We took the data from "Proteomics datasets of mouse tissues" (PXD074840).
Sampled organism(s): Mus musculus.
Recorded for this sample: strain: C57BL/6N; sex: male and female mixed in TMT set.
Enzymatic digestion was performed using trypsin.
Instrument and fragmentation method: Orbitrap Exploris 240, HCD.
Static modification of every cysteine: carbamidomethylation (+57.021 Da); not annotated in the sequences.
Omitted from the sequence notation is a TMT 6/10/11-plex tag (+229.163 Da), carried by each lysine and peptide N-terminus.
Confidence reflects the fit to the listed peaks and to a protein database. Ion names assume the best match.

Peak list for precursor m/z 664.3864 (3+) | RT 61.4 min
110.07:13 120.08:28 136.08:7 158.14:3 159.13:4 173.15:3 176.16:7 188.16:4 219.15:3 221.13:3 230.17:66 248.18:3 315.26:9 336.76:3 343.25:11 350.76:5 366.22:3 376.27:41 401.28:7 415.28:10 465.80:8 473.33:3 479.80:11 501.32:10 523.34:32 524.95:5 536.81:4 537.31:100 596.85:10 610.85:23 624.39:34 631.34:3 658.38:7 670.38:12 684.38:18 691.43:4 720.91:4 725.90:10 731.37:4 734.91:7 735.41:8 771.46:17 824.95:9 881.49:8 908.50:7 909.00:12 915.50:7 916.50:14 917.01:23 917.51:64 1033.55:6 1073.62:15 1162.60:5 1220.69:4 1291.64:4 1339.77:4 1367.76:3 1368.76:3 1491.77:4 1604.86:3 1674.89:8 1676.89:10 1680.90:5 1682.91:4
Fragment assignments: 120.08 = Imm-F | 230.17 = whole tag | 315.26 = a1 | 343.25 = b1 | 350.76 = b2^2+ | 376.27 = y1 | 415.28 = b3^2+ | 479.80 = b4^2+ | 523.34 = y2 | 537.31 = b5^2+ | 610.85 = b6^2+ | 624.39 = y3 | 658.38 = parent-18^3+ | 684.38 = b7^2+ | 725.90 = b8-18^2+ | 731.37 = internal KEED | 734.91 = b8^2+ | 735.41 = b8^2+ M+1 | 771.46 = y4 | 824.95 = y9^2+ | 1033.55 = y6 | 1073.62 = b5 | 1162.60 = y7 | 1220.69 = b6 | 1291.64 = y8 | 1339.77 = a7 | 1367.76 = b7 | 1368.76 = b7 M+1
Peptide candidates:
- IKEEDFFTFK	99%
Formula: C87[13C]12H150N15[15N]3O24; Calculated monoisotopic mass: 1990.1384 Da; Intensity explained: 62%; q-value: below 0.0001; From protein: UDP-glucuronosyltransferase (Ugt1a5, B2RT14); Location: 65-74; Organism: Mus musculus; Measured neutral mass: 1990.137 Da